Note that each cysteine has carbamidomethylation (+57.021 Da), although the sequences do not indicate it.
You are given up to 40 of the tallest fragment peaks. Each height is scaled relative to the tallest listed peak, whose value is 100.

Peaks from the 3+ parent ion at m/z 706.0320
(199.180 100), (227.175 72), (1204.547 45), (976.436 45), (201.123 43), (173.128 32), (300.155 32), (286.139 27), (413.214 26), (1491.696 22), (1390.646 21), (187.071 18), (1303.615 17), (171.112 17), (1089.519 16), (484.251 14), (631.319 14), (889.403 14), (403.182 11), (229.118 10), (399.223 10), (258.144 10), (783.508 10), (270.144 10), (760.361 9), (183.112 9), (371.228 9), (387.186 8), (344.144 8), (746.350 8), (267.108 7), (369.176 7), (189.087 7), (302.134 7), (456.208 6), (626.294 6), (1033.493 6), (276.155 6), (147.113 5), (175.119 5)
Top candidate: ILIGEVTSVDISEEFAHEK, probability 0.99
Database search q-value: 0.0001; Protein: Aldehyde-alcohol dehydrogenase (Cthe_0423, A3DCI2)
Peak annotations: 147.113 [y1], 171.112 [int. IG], 173.128 [int. VT-CO], 183.112 [int. VT-H2O], 187.071 [int. GE], 189.087 [int. TS], 199.180 [a2], 201.123 [int. VT], 227.175 [b2], 229.118 [int. EV], 258.144 [y2-H2O], 267.108 [int. HE], 276.155 [y2], 286.139 [int. GEV], 300.155 [int. IGE], 302.134 [int. SVD], 387.186 [int. GEVT], 399.223 [int. IGEV], 403.182 [int. TSVD], 413.214 [y3], 484.251 [y4], 631.319 [y5], 746.350 [y13++], 760.361 [y6], 889.403 [y7], 976.436 [y8], 1089.519 [y9], 1204.547 [y10], 1303.615 [y11], 1390.646 [y12], 1491.696 [y13]

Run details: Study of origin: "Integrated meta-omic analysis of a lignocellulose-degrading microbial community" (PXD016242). The sample: organism: SEM1b microbial consortium (Ruminiclostridium thermocellum, Coprothermobacter proteolyticus, Methanothermobacter thermautotrophicus and others); material: cells from culture; medium: spruce cellulose medium; time: 18 h. For digestion, trypsin was used. Spectra were recorded on Q Exactive using HCD fragmentation.